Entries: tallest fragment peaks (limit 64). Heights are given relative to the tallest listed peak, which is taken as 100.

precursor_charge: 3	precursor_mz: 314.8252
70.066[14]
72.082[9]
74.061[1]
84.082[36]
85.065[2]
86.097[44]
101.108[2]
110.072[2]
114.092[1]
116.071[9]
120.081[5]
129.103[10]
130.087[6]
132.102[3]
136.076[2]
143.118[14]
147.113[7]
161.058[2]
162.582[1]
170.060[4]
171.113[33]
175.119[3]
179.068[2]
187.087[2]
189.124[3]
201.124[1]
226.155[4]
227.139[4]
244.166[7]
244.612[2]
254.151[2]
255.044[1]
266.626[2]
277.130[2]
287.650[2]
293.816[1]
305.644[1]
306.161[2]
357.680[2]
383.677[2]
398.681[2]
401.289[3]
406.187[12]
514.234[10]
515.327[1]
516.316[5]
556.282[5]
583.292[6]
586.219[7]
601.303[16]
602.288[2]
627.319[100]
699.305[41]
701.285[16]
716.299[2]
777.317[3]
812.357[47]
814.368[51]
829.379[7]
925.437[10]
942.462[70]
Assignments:
147.113,y1
74.061,y1²⁺
244.166,y2
716.299,y6
829.379,y7
277.130,y7³⁺
699.305,b6
129.103,y1-H2O
130.087,y1-NH3
226.155,y2-H2O
227.139,y2-NH3
812.357,y7-NH3
406.187,y7-H2O²⁺
942.462,parent
70.066,imm P
72.082,imm V
84.082,imm K-NH3
86.097,imm L/I
101.108,imm K
136.076,imm Y
Best candidate: LLYGVDPK with a calcium ion in place of two protons (+37.947 Da); the site is not settled (confidence 0.90)
From protein: Biotin carboxylase (SMACR_09567, A0A8S8ZG96)
Protein positions: 412-419
Neutral mass: 941.454 Da

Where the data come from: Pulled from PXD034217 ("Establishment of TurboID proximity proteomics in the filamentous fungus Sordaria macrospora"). The sample was obtained from Sordaria macrospora. The sample: material: mycelium; medium: Sordaria Westergaard's medium with 50 nM biotin and 40 mg/L arginine; time: 4 days growth; treatment: biotin boost 10 µM, 30 min; extract: biotin affinity purification (Strep-Tactin). Digestion was done with trypsin. Note that the instrument was Q Exactive HF. Where isotope peaks gave a fragment's charge, it was converted to its singly charged m/z.